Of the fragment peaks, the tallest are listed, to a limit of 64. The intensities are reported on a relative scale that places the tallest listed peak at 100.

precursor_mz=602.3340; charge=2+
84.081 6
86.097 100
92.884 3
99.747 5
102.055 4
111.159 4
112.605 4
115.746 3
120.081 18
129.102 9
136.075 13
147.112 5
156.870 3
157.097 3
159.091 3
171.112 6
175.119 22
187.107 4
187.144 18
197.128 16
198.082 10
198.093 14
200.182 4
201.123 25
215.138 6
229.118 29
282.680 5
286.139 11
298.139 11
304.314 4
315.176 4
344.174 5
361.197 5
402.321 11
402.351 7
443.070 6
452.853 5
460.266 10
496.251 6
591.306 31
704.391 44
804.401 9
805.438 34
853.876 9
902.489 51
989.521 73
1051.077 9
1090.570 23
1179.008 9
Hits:
#1 ITSPTLMVWR (very likely, 90%)
PTMs: none; Monoisotopic mass: 1202.6482 Da
Annotation:
86.10,imm. L/I
989.52,y(8)
902.49,y(7)
704.39,y(5)
805.44,y(6)
591.31,y(4)
1090.57,y(9)
175.12,y(1)
187.14,a(2)
197.13,b(2)-H2O
286.14,internal TSP
460.27,y(3)
215.14,b(2)
361.20,y(2)
344.17,y(2)-NH3
159.09,imm. W

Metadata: Sample origin: Schistosoma mansoni. Sample details: material: esophageal fragment of adult worm; time: adult, 45 days after mouse infection. The proteins underwent trypsin digestion. Analysis was carried out on Q Exactive HF.